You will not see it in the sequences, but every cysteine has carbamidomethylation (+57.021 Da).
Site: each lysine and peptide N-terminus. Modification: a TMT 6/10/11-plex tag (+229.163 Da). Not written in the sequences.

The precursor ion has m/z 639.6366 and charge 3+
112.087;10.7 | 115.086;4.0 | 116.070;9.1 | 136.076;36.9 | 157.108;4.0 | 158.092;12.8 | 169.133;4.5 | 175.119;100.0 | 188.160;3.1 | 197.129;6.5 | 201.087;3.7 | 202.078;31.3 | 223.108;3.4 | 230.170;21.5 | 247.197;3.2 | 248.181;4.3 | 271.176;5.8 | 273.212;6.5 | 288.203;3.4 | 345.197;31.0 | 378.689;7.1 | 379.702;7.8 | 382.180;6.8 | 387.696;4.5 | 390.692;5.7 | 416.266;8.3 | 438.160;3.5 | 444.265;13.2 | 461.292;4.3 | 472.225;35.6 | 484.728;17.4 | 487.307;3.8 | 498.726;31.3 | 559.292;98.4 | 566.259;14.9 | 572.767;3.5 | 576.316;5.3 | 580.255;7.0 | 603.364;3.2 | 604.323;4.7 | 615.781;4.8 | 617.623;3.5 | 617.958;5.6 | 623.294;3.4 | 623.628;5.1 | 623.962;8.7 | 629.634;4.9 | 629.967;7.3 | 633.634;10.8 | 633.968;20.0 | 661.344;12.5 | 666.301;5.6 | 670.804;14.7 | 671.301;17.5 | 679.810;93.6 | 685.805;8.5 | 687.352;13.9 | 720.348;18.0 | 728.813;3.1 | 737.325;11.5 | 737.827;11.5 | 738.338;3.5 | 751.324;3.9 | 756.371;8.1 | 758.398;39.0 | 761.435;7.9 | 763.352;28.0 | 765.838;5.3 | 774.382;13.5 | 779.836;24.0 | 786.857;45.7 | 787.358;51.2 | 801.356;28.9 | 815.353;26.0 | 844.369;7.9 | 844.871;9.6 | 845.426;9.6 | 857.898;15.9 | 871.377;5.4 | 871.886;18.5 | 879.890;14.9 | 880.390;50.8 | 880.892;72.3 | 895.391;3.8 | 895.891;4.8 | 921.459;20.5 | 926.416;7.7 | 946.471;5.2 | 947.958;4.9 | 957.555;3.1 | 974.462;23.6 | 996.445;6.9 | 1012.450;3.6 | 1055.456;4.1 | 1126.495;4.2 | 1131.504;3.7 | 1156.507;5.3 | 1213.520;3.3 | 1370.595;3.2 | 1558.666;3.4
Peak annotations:
y1	175.119
b3	559.292
y13²⁺	679.810
y15²⁺ isotope	787.358
y15²⁺	786.857
y8	758.398
Imm-Y	136.076
b1	345.197
tag ion	230.170
y9	921.459
p-NH3³⁺	633.968
y13-NH3²⁺	671.301
y13-H2O²⁺	670.804
b4	687.352
b5	774.382
b2	444.265
y1-NH3	158.092
y7	661.344
y14²⁺	737.325
y14²⁺ isotope	737.827
p-H2O³⁺	633.634
Imm-R-NH3	112.087
b6	845.426
b5-H2O	756.371
y8²⁺	379.702
b7	996.445
y2-NH3	271.176
y12²⁺	615.781
y6	604.323
y11-NH3	1126.495
y10-NH3	1055.456
y1-H2O	157.108
int. QSAE(na)	438.160
y2	288.203
b13	1558.666
y12-NH3	1213.520
b11	1370.595
y14-NH3²⁺	728.813
First choice: DVDQSAEYPGGMGALR + a sodium ion in place of a proton (+21.982 Da) (site open)
Conf.: good, 90%
Measured neutral mass: 1915.888 Da

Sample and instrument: This sample is of Chryseobacterium sp. P567 origin. Recorded for this sample: strain: WX1; material: cells; time: 24 h; medium: doxycycline degradation medium. The enzyme used for digestion was trypsin. Instrument: Orbitrap Exploris 480, HCD.